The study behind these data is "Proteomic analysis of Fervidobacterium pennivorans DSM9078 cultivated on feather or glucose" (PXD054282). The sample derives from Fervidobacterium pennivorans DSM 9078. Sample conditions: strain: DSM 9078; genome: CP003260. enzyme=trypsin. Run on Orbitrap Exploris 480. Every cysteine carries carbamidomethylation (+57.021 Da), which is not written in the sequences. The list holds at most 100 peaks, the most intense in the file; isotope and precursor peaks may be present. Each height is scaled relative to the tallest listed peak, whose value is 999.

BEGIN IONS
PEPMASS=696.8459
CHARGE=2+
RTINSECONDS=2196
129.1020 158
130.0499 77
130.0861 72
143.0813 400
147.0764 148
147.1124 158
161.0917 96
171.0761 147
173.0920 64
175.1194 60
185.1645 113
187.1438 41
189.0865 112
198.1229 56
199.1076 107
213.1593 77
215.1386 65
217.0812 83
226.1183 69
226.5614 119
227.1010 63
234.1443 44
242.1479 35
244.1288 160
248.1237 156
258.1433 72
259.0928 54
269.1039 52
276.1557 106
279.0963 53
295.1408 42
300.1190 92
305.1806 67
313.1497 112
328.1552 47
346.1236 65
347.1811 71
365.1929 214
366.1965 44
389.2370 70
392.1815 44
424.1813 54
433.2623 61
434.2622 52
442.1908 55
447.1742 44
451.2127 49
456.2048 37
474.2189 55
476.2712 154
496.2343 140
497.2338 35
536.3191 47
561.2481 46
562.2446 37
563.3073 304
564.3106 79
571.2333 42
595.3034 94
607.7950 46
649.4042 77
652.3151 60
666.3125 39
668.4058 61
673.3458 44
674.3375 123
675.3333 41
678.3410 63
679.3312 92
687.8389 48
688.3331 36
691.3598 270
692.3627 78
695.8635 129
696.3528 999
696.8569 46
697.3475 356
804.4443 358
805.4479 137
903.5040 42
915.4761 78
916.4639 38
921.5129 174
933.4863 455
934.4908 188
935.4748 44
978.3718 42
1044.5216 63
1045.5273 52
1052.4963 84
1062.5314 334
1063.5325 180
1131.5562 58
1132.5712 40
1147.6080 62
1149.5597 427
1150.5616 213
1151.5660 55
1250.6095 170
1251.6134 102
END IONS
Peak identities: 147.1124 is y1, 276.1557 is y2, 389.2370 is y3, 476.2712 is y4, 563.3073 is y5, 691.3598 is y6, 804.4443 is y7, 933.4863 is y8, 1062.5314 is y9, 1149.5597 is y10, 1250.6095 is y11, 143.0813 is b2, 244.1288 is b3, 129.1020 is y1-H2O, 130.0861 is y1-NH3, 258.1433 is y2-H2O, 673.3458 is y6-H2O, 674.3375 is y6-NH3, 915.4761 is y8-H2O, 916.4639 is y8-NH3, 1044.5216 is y9-H2O, 1131.5562 is y10-H2O, 652.3151 is y12-H2O^2, 226.1183 is b3-H2O, 313.1497 is b4-H2O, 442.1908 is b5-H2O, 571.2333 is b6-H2O, 687.8389 is p-H2O^2, 161.0917 is internal TS-CO, 171.0761 is internal TS-H2O, 173.0920 is internal AT, 189.0865 is internal TS, 217.0812 is internal SE, 242.1479 is internal LQ, 259.0928 is internal EE, 346.1236 is internal SEE, 447.1742 is internal TSEE, 564.3106 is y5 13C, 692.3627 is y6 13C, 805.4479 is y7 13C, 934.4908 is y8 13C, 1045.5273 is y9-H2O 13C, 1063.5325 is y9 13C, 1150.5616 is y10 13C, 1151.5660 is y10 13C2, 1251.6134 is y11 13C
Peptide: AATSEELQSSLEK - 99%
Modified residues: none
Molecular formula: C57H97N15O25
Precursor error: -0.5 ppm
Bond coverage: 11 of 12
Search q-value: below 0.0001
Protein: RND superfamily exporter (Ferpe_1943, H9UEP9)
Protein positions: 479-491
Taxon: Fervidobacterium pennivorans
Precursor neutral mass: 1391.677 Da
Peptide ends: one end was not made by the enzyme